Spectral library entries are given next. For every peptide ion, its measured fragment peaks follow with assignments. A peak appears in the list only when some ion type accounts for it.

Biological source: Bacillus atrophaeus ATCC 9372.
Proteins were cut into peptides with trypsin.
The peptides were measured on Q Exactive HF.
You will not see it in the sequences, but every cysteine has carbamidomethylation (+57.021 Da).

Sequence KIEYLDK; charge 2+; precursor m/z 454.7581
84.081 999 K-NH3 immonium
129.102 902 y1-H2O
136.076 628 Y immonium
86.097 628 L/I immonium
147.113 390 y1
446.245 312 p-NH3^2
130.086 227 y1-NH3
445.752 188 p-H2O^2
667.326 175 y5
262.139 167 y2
538.288 90 y4
780.404 86 y6
ID confidence: strong

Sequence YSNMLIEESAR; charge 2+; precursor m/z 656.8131
704.355 999 y6
136.076 775 Y immonium
817.436 549 y7
591.272 339 y5
365.144 274 b3
102.055 271 E immonium
175.119 256 y1
ID confidence: very strong